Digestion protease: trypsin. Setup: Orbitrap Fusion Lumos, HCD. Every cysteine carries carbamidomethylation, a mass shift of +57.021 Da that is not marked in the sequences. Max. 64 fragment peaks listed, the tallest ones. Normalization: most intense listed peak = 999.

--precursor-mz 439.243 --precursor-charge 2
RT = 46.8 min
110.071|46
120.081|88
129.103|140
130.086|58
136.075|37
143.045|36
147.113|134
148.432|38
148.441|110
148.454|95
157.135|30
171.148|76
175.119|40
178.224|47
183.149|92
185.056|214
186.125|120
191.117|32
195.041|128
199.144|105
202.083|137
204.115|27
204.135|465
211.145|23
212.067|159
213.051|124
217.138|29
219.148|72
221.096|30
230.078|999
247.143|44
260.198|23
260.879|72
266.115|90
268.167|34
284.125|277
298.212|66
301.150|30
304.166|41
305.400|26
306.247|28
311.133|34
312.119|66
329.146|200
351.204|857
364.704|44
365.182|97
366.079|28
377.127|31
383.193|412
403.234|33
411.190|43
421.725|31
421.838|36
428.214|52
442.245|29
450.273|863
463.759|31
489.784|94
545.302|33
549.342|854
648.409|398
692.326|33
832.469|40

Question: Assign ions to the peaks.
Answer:
ion	m/z
y1 +K	147.113
y2 +G	204.135
y3 +F	351.204
y4 +V	450.273
y5 +V	549.342
y6 +V	648.409
b2 +DN	230.078
b3 +V	329.146
b4 +V	428.214
y1-H2O	129.103
y1-NH3	130.086
y2-H2O	186.125
b2-H2O	212.067
b2-NH3	213.051
b3-H2O	311.133
b3-NH3	312.119
b4-NH3	411.190
a2	202.083
a3	301.150
int. VV-CO	171.148
int. VV	199.144
int. VF-CO	219.148
int. VF	247.143
int. VVV	298.212
int. VFG	304.166
int. VVFG	403.234
Imm-F	120.081

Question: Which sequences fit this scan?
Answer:
  DNVVVFGK - 0.99